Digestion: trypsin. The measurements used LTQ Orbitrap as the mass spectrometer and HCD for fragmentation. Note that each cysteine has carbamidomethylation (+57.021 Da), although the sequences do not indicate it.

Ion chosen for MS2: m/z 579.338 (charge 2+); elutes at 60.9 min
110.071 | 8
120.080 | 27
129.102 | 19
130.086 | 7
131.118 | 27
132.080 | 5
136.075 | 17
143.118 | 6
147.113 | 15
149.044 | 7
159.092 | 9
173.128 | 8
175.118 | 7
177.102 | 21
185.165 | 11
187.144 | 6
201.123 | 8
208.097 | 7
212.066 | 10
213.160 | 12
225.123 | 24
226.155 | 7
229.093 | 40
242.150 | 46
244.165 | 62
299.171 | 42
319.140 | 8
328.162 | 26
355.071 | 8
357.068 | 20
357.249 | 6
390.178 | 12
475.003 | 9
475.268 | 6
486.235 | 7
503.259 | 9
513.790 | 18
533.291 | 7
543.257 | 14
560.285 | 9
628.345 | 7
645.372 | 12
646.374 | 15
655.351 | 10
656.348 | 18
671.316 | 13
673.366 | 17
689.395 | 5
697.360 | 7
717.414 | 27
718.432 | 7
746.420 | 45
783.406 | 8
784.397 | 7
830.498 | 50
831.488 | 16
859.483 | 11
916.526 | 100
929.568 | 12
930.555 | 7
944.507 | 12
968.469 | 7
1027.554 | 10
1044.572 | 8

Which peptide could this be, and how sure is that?
IQGIGANFIPK 99%

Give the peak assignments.
120.080 F immonium, 129.102 y1-H2O, 130.086 y1-NH3, 147.113 y1, 225.123 b2-NH3, 226.155 y2-H2O, 242.150 b2, 244.165 y2, 299.171 b3, 357.249 y3, 390.178 int(GANF), 689.395 y6, 746.420 y7, 784.397 b8-NH3, 916.526 y9, 1027.554 y10-NH3

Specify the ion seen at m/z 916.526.
Identity of m/z 916.526: y9 - the last 9 residues (GIGANFIPK), charge 1+.

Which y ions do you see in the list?
y1, y2, y3, y6, y7 and y9.

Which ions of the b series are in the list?
b2 and b3.